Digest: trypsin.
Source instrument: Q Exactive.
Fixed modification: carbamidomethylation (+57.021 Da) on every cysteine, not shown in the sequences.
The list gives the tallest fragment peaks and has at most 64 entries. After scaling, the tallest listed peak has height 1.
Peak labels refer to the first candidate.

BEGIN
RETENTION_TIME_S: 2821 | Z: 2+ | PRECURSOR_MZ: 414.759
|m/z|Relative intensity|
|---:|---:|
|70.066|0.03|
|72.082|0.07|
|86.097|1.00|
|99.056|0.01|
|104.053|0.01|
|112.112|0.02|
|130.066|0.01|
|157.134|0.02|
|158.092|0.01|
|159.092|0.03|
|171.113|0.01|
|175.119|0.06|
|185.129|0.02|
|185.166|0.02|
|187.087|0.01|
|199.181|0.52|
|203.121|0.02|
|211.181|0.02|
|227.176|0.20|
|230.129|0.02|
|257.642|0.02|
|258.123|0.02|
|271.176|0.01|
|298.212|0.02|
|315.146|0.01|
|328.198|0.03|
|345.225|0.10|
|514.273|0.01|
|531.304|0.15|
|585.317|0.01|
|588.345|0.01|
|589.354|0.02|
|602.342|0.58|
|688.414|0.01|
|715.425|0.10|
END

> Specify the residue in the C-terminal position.
The residue is arginine (R).

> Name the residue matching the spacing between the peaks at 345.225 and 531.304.
The observed gap, 186.079, agrees with the residue mass of tryptophan (W), 186.079.

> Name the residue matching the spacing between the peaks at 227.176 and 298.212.
Gap: 71.036 | Match: alanine (A) | Residue mass: 71.037

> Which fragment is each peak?
y1 +R 175.119, y3 +GL 345.225, y4 +W 531.304, y5 +A 602.342, y6 +L 715.425, b2 +LL 227.176, b3 +A 298.212, y1-NH3 158.092, y2-NH3 271.176, y3-NH3 328.198, y4-NH3 514.273, y4-NH3²⁺ 257.642, y5-NH3 585.317, a2 199.181, internal-LA-CO 157.134, internal-GL 171.113, internal-LA 185.129, internal-AW-CO 230.129, internal-AW 258.123, internal-AWG 315.146, imm L/I 86.097, imm W 159.092

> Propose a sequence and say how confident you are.
LLAWGLR (99%)

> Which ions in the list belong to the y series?
y1, y3, y4, y5 and y6.

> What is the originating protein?
serine-type D-Ala-D-Ala carboxypeptidase (GPY51_00530, A0A6L9JI25), residues 277 to 283.

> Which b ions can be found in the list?
b2 and b3.

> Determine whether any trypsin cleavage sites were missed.
Zero.